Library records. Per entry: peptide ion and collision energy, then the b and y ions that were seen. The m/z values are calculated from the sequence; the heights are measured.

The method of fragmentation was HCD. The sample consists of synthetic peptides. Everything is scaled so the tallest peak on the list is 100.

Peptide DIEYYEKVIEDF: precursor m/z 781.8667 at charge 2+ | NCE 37
166.086 (95) y1
229.118 (100) b2
281.113 (45) y2
358.161 (89) b3
410.156 (5) y3
521.224 (20) b4
523.240 (3) y4
622.308 (2) y5
684.288 (7) b5
750.403 (10) y6
879.446 (5) y7
941.425 (2) b7
1040.494 (18) b8
1042.509 (4) y8
1153.578 (3) b9
1205.573 (2) y9

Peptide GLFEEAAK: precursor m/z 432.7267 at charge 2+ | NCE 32
147.113 (12) y1
171.113 (19) b2
218.150 (19) y2
289.187 (24) y3
347.674 (11) y6++
418.230 (32) y4
547.272 (44) y5
694.341 (100) y6

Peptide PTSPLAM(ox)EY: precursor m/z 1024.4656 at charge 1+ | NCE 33
182.081 (1) y1
199.108 (7) b2
286.140 (32) b3
311.124 (8) y2
383.193 (12) b4
458.159 (30) y3
496.277 (28) b5
529.196 (19) y4
567.314 (39) b6
642.280 (5) y5
714.349 (12) b7
739.333 (100) y6
826.365 (20) y7
843.392 (9) b8